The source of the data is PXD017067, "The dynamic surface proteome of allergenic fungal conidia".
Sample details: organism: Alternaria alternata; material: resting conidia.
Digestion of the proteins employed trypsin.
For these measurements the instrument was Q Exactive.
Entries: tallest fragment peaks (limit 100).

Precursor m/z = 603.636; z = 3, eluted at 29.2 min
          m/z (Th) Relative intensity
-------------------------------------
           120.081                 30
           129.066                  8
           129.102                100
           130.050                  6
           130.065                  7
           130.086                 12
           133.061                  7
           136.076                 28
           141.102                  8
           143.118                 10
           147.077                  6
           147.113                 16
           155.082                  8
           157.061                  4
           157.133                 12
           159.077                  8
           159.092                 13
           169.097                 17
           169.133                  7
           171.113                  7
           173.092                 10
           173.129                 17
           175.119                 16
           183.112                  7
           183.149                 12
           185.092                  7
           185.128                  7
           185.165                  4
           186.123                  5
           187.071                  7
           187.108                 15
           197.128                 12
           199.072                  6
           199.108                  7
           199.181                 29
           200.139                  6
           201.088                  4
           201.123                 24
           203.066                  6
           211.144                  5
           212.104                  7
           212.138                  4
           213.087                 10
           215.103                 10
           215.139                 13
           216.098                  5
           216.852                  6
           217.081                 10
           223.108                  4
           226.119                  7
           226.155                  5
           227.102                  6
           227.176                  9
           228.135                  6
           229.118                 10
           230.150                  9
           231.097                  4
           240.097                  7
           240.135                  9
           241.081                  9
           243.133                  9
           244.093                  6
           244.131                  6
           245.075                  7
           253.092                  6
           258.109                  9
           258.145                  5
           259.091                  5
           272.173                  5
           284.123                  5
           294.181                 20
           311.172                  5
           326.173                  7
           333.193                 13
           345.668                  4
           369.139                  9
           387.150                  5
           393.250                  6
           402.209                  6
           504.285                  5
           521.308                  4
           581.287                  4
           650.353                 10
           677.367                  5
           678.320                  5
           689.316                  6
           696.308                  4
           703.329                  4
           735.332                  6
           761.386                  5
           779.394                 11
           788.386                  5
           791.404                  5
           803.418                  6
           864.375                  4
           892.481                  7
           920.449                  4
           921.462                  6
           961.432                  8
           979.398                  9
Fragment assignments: 147.113 = y1 +K; 294.181 = y2 +F; 393.250 = y3 +V; 197.128 = y3++; 521.308 = y4 +Q; 650.353 = y5 +E; 779.394 = y6 +E; 892.481 = y7 +L; 215.103 = b2 +VD; 788.386 = b7; 129.102 = y1-H2O; 130.086 = y1-NH3; 504.285 = y4-NH3; 761.386 = y6-H2O; 187.108 = a2; 120.081 = immonium F
Proposed sequence: VDTKTNEELEEQVFK
Estimated confidence: 99%
Mods: none; Matched intensity: 29%; Bond coverage: 9 of 14